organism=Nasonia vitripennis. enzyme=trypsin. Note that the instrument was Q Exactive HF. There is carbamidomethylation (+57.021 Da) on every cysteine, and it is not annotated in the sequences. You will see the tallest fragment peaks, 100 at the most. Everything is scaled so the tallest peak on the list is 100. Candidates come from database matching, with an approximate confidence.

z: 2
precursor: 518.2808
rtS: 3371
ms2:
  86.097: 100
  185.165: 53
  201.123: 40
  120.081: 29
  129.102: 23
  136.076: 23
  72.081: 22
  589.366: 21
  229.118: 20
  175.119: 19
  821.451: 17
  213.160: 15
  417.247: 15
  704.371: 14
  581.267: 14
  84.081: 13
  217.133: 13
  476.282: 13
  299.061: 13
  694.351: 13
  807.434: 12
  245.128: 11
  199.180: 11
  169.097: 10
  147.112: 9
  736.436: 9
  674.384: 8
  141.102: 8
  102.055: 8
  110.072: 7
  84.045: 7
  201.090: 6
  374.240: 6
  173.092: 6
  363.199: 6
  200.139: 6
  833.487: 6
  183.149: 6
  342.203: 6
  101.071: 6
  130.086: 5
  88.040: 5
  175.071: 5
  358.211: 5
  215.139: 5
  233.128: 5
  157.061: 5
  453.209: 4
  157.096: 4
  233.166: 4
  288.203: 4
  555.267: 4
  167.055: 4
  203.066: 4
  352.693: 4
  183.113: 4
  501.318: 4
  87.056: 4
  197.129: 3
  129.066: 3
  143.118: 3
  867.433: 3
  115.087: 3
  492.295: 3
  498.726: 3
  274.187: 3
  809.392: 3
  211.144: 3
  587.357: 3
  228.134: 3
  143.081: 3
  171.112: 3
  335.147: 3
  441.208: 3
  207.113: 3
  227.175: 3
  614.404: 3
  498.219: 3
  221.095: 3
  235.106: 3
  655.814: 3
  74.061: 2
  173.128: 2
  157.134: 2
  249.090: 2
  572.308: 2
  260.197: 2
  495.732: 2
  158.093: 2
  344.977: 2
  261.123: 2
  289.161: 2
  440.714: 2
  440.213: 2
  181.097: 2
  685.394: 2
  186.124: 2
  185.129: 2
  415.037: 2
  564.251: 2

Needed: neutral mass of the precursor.
That works out to 1034.547 Da: (m/z − 1.00728) × 2.

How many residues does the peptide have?
Residue count: 9.

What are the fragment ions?
175.119 = y1 | 363.199 = y3 | 476.282 = y4 | 589.366 = y5 | 736.436 = y6 | 833.487 = y7 | 417.247 = y7²⁺ | 203.066 = b2 | 158.093 = y1-NH3 | 175.071 = a2 | 358.211 = internal PFL | 74.061 = Imm-T | 86.097 = Imm-L/I | 88.040 = Imm-D | 120.081 = Imm-F

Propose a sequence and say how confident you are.
SDPFLITSR
P(correct): 90%
Lower-ranked matches: -
Apparently also in the isolation window: DILIQYDR, 2+, precursor 518.28. Ions: 229.118 = b2 | 342.203 = b3 | 453.209 = y3 | 581.267 = y4 | 694.351 = y5 | 807.434 = y6